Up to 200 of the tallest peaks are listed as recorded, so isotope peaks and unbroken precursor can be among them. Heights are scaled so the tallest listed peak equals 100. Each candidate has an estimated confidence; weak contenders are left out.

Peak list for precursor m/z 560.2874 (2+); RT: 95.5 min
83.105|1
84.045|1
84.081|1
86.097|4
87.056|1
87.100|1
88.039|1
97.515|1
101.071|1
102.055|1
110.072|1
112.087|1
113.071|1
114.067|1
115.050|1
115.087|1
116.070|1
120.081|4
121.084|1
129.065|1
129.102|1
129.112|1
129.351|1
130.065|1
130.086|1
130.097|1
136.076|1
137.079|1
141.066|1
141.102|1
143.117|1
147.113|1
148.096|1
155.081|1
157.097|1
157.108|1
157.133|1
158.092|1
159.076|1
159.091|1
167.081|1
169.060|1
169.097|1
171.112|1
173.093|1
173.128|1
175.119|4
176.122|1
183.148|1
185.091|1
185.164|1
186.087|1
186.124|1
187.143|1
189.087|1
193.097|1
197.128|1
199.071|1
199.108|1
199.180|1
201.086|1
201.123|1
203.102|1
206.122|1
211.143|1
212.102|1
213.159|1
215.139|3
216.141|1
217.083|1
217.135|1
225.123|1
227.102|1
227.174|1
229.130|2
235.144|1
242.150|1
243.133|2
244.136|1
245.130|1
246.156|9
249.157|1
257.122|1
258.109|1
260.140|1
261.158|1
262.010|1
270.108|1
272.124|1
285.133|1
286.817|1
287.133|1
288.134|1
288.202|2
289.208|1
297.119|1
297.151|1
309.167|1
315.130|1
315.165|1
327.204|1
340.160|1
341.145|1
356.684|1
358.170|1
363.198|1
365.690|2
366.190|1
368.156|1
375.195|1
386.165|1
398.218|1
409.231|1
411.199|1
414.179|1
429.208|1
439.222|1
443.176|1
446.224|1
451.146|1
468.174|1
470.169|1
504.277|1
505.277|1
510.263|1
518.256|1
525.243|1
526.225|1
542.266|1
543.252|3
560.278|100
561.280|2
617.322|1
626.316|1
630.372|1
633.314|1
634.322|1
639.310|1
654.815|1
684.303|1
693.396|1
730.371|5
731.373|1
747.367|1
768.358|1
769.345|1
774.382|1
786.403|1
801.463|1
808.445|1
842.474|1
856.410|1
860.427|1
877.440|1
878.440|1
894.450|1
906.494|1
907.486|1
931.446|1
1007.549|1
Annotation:
m/z 730.371: y(6)
m/z 120.081: Imm-F
m/z 175.119: y(1)
m/z 86.097: Imm-L/I
m/z 215.139: a(2)
m/z 243.133: b(2)
m/z 288.202: y(2)
m/z 365.690: y(6)^2
m/z 731.373: y(6) M+1
m/z 158.092: y(1)-NH3
m/z 102.055: a(1)
m/z 877.440: y(7)
m/z 633.314: y(5)
m/z 84.045: Imm-E-H2O
m/z 504.277: y(4)
m/z 443.176: internal-PETD
m/z 366.190: y(6)^2 M+1
m/z 227.102: internal-PE
m/z 225.123: b(2)-H2O
m/z 112.087: Imm-R-NH3
m/z 878.440: y(7) M+1
m/z 121.084: Imm-F M+1
m/z 439.222: y(7)^2
m/z 199.108: internal-PE-CO
m/z 157.108: y(1)-H2O
m/z 87.100: Imm-L/I M+1
m/z 634.322: y(5) M+1
m/z 356.684: y(6)-H2O^2
m/z 216.141: a(2) M+1
m/z 129.112: Imm-R
m/z 88.039: Imm-D
m/z 189.087: internal-TD-CO
m/z 261.158: internal-LF
m/z 176.122: y(1) M+1
m/z 505.277: y(4) M+1
m/z 199.071: internal-TD-H2O
m/z 289.208: y(2) M+1
m/z 245.130: internal-FP
m/z 217.083: internal-TD
m/z 244.136: b(2) M+1
m/z 217.135: internal-FP-CO
Best candidate: ELFPETDLR
Conf.: 0.99
Next best: none in contention
Theoretical neutral mass: 1118.5608 Da
Precursor error: -0.5 ppm
Intensity explained: 21%

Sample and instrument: The sample derives from Arabidopsis thaliana. Enzyme used for proteolysis: trypsin. Acquired on Q Exactive Plus.